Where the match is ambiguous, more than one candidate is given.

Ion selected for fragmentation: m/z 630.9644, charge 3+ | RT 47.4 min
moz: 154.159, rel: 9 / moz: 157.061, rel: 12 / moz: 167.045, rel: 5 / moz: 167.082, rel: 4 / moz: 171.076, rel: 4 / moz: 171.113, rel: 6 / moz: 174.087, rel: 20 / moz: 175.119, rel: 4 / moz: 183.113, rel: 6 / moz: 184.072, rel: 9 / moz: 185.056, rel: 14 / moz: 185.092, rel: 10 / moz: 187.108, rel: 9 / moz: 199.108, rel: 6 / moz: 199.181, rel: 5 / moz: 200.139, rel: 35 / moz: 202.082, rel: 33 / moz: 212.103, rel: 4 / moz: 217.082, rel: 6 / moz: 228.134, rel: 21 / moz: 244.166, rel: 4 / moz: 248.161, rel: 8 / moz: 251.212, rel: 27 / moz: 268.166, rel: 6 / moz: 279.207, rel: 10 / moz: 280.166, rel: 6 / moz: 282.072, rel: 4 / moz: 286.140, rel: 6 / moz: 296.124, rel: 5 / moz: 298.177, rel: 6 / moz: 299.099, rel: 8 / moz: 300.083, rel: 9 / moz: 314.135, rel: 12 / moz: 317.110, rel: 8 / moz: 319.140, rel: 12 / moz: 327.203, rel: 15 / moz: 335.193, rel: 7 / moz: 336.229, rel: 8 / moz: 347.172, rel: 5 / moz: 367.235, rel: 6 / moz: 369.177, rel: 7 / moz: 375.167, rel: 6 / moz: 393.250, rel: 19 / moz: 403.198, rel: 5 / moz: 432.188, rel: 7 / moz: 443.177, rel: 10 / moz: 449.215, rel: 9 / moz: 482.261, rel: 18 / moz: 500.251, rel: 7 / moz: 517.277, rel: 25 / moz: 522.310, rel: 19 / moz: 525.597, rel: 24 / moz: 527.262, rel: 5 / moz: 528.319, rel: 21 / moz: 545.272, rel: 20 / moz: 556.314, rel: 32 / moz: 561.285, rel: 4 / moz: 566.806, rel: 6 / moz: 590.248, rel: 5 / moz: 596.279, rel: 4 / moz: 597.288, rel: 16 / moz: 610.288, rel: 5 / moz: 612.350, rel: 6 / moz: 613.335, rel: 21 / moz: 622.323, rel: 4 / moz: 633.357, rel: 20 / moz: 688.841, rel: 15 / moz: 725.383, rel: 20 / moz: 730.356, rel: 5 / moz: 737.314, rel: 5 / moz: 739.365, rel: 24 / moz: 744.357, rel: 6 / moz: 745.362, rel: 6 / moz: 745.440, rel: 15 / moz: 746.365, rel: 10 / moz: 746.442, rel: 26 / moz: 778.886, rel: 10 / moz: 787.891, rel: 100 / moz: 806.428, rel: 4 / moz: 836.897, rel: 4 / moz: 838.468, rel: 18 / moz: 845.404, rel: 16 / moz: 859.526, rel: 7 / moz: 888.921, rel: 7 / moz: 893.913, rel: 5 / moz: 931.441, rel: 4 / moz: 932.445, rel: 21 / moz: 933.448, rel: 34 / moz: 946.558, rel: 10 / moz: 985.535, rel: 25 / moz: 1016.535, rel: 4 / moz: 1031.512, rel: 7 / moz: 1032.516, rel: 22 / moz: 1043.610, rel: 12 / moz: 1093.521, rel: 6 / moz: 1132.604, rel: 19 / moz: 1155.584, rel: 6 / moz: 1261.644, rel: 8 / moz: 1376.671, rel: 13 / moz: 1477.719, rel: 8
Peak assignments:
248.161  y2 +TK
335.193  y3 +S
482.261  y4 +F
597.288  y5 +D
725.383  y6 +K
838.468  y7 +L
985.535  y8 +F
1132.604  y9 +F
566.806  y9^2
1261.644  y10 +E
1376.671  y11 +D
688.841  y11^2
1477.719  y12 +T
739.365  y12^2
787.891  y13^2 +P
525.597  y13^3
845.404  y14^2 +D
888.921  y15^2 +S
202.082  b2 +NS
317.110  b3 +D
622.323  y10-18^2
730.356  y12-18^2
778.886  y13-18^2
836.897  y14-17^2
184.072  b2-18
185.056  b2-17
299.099  b3-18
300.083  b3-17
174.087  a2
296.124  DPT-18 internal
314.135  DPT internal
443.177  PTDE internal
590.248  PTDEF internal
737.314  PTDEFF internal
Top candidate: NSDPTDEFFLKDFSTK
Reliability: very high
Share of listed intensity explained: 42%
Cleavages seen: 14 of 15
Source protein: Collagen alpha-3(VI) chain (COL6A3, P12111)
Location: 1684-1699
Cleavage: one end was not made by the enzyme
Residues the ladder does not order: T15-K16

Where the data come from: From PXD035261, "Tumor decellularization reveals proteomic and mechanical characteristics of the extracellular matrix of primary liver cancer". Sample from Homo sapiens. The proteins had been digested by trypsin. Spectra were acquired by HCD fragmentation; the instrument was Orbitrap Fusion Lumos.